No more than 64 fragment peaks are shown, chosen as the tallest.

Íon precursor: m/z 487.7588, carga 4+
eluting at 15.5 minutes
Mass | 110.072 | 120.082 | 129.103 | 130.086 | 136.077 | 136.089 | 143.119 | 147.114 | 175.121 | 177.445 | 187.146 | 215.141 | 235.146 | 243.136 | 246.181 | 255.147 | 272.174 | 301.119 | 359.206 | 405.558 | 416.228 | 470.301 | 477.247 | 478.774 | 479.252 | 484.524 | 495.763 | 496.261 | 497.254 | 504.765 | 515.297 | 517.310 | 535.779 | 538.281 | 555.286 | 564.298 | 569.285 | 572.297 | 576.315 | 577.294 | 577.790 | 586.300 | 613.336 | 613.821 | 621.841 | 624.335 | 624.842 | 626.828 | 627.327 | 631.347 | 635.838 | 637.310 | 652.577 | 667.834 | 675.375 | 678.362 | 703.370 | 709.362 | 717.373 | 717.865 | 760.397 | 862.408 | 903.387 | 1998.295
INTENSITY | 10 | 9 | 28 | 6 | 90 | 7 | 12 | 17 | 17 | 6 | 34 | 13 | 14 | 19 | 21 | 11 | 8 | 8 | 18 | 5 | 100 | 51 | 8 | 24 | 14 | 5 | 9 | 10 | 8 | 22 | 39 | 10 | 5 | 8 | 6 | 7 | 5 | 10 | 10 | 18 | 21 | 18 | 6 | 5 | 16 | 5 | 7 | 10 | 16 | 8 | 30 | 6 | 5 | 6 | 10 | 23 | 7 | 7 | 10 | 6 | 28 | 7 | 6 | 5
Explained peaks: [(136.077, "immonium Y"), (175.121, "y1"), (359.206, "y3"), (416.228, "y4"), (495.763, "b10-H2O^2"), (496.261, "b10-NH3^2"), (497.254, "b5"), (504.765, "b10^2"), (515.297, "y5"), (569.285, "y10-H2O^2"), (577.294, "b11-H2O^2"), (577.790, "b11-NH3^2"), (586.300, "b11^2"), (613.821, "y11^2"), (626.828, "b12-H2O^2"), (627.327, "b12-NH3^2"), (635.838, "b12^2"), (678.362, "y6"), (717.373, "b13^2"), (760.397, "y7-NH3")]
Top hit: RPAGDKPANTYVYVGPSR, probability 98%
PTMs: none | Theoretical neutral mass: 1946.9963 Da | Error: +5.0 ppm | Intensity explained: 50% | Bonds covered: 9 of 17 | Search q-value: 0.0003 | Protein: Molybdopterin oxidoreductase (C3Y92_08225, A0A4P6HJE4) | Residues: 227-244 | Peptide ends: one end was not made by the enzyme | Residues whose order the peaks leave open: R1-D5, K6-P7, A8-T10, P16-S17

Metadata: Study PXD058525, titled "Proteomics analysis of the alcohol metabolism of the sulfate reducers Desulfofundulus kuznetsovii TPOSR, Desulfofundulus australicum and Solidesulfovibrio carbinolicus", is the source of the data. Digested with trypsin. Acquisition details: instrument Orbitrap Exploris 480, fragmentation HCD.